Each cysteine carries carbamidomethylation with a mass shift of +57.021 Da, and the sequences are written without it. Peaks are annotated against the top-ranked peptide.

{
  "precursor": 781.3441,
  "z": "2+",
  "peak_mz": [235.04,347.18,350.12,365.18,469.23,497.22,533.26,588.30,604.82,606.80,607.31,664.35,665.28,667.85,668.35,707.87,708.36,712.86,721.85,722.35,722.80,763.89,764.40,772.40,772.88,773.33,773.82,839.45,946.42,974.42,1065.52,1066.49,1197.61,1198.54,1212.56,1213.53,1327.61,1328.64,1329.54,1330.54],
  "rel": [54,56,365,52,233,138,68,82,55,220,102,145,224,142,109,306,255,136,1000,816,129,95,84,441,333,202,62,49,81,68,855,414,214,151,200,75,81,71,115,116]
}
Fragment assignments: y5+ at 588.30; y7+ at 839.45; y9+ at 1065.52; y9++ at 533.26; y10+ at 1212.56; y10++ at 606.80; y11+ at 1327.61; y11++ at 664.35; b2+ at 235.04; b3+ at 350.12; b4+ at 497.22; b8+ at 974.42; b11+ at 1329.54; b11++ at 665.28; b12++ at 721.85; a4+ at 469.23; a8+ at 946.42; p-H2O++ at 772.40; y9+ isotope at 1066.49; y10+ isotope at 1213.53; y11+ isotope at 1328.64; b11+ isotope at 1330.54
Leading candidate: AYDFPENHPEELT
Reliability: 99%
Other contenders: none found
Modifications: none
Molecular formula: C70H96N16O25
Error: +0.3 ppm
Matched intensity: 61%
Protein: 2-dehydro-3-deoxyphosphooctonate aldolase (kdsA, A0A1E7YN22)
Position in protein: 269-281
Neutral mass: 1560.674 Da
Stretches of unproven order: A1-Y2, P5-E6, N7-H8, P9-E11

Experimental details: The sample was sourced from Acidithiobacillus caldus. Experimental condition: material: planktonic cells. The proteins had been digested by trypsin. MS instrument: LTQ Orbitrap Elite. Fragment m/z values are accurate only to about 0.5.